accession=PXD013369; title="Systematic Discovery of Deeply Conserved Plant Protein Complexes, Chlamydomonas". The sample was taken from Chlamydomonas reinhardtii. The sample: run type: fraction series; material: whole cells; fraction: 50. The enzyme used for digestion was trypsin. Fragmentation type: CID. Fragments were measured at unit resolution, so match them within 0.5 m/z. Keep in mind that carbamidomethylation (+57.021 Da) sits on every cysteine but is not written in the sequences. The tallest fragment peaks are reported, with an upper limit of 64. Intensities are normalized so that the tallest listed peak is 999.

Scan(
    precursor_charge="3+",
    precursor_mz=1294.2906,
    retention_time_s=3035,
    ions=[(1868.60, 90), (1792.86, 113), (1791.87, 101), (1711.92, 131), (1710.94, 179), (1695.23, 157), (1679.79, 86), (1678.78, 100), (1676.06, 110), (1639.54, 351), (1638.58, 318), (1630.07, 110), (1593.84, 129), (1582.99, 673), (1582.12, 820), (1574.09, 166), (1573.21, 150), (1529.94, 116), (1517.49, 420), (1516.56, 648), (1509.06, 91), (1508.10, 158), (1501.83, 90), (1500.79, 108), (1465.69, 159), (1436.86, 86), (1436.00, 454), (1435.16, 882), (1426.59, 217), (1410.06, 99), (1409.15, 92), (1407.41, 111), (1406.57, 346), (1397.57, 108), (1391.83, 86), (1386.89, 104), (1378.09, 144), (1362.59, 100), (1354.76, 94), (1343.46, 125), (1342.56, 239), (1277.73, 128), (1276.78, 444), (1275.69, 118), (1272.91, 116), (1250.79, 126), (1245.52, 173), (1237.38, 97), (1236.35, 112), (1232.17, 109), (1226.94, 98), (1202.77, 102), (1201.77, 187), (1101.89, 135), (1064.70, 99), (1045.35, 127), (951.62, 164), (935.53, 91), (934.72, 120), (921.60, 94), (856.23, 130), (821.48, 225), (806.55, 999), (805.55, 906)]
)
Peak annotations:
y8: 951.62
y9 +I: 1064.70
y10 +H: 1201.77
y11 +A: 1272.91
y12 +N: 1386.89
y13 +N: 1500.79
y15 +PL: 1710.94
y15(2+): 856.23
y26(2+): 1406.57
y27(2+) +G: 1435.16
y28(2+) +Y: 1516.56
y29(2+) +M: 1582.12
y30(2+) +I: 1638.58
b13: 1391.83
b16 +TSV: 1678.78
b17 +L: 1791.87
b26(2+): 1409.15
b27(2+) +I: 1465.69
b28(2+) +Q: 1529.94
b29(2+) +Q: 1593.84
y7-H2O: 805.55
a7: 821.48
y10 iso1: 1202.77
y13 iso1: 1501.83
b16 iso1: 1679.79
y15 iso1: 1711.92
b17 iso1: 1792.86
Best hit: MACELIMYGGAGHTSVLYTN[Deamidated]PLNNAHIQQYQSAVK
Est. probability: 40%
Alternatives: MACELIMYGGAGHTSVLYTNPLN[Deamidated]NAHIQQYQSAVK [35%]; MACELIMYGGAGHTSVLYTNPLNN[Deamidated]AHIQQYQSAVK [20%]
The doubt is over which residue is modified.